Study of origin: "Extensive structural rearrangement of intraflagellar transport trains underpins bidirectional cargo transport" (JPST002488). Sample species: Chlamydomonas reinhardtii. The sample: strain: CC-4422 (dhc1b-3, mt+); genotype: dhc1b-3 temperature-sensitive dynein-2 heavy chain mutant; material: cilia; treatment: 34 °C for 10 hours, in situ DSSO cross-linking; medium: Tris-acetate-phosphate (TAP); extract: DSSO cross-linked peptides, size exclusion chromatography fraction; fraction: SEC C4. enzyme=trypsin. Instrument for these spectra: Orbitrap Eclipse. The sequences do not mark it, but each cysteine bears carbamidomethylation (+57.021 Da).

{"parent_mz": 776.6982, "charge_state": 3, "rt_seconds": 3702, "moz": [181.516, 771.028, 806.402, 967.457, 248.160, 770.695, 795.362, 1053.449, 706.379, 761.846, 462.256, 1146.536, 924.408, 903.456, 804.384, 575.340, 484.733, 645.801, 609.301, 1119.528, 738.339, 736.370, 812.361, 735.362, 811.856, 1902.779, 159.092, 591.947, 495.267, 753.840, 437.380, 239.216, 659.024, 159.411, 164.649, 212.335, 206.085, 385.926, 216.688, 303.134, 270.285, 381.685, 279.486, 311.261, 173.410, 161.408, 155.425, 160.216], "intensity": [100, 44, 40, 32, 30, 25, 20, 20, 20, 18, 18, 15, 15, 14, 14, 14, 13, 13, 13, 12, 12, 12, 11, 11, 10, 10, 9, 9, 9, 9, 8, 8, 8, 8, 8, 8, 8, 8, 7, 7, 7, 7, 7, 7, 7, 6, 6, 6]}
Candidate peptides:
- KIWCFAPDTNGANM[+15.9949]MIDVTK | firm, 98%
PTMs: oxidation on M14
Chemical formula: C101H158N26O31S3
Theoretical neutral mass: 2327.0748 Da
Mass error: -0.9 ppm
Bond coverage: 11 of 19
Precursor neutral mass: 2327.073 Da
Peak labels:
imm W: 159.092
y_2: 248.160
y_4: 462.256
y_5: 575.340
b_11²⁺: 645.801
y_6: 706.379
b_5: 735.362
b_13²⁺: 738.339
y_14²⁺: 761.846
precursor-H2O³⁺: 770.695
precursor-NH3³⁺: 771.028
b_6: 806.402
b_14²⁺: 811.856
b_14²⁺ M+1: 812.361
b_7: 903.456
y_8: 967.457
b_9: 1119.528